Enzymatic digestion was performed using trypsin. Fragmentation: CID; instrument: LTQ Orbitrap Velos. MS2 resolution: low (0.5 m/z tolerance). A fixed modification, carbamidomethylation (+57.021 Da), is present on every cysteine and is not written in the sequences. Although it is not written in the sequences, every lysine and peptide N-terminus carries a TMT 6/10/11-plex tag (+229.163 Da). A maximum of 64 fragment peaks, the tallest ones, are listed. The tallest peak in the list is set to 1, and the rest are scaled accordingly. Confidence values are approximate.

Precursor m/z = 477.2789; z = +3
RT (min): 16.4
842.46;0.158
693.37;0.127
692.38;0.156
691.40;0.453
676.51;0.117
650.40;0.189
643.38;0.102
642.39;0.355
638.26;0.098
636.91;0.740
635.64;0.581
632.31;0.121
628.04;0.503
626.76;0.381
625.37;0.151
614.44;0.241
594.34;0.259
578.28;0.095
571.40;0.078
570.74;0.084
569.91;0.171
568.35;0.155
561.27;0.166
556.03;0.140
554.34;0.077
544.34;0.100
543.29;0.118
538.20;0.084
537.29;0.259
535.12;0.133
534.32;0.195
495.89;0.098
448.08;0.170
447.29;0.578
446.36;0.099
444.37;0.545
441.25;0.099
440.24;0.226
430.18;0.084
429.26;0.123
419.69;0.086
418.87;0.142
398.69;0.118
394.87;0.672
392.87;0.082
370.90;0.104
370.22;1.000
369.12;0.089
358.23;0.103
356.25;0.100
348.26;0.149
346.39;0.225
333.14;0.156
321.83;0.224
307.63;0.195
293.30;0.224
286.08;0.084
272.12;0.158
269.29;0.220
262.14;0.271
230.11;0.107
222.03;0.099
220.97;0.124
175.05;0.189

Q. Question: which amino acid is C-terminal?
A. It is arginine (R).

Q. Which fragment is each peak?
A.
ion	m/z
y1 +R	175.05
y4 +PPA	440.24
y5 +P	537.29
y5^2+	269.29
y6 +G	594.34
y7 +P	691.40
y7^2+	346.39
y8^2+ +P	394.87
b4	571.40
b5 +A	642.39
b5^2+	321.83
b6^2+ +P	370.22
b7^2+ +P	418.87
b8^2+ +G	447.29
b9^2+ +P	495.89
b4-17	554.34
b5-17	625.37
a1	358.23
a5	614.44
y5 isotope	538.20
b5 isotope	643.38
y7 isotope	692.38

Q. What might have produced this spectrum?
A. {"RGGAAPPGPPPAR": "secure"}

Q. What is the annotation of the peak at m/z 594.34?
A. m/z 594.34, ion y6, the last 6 residues (GPPPAR), charge 1+.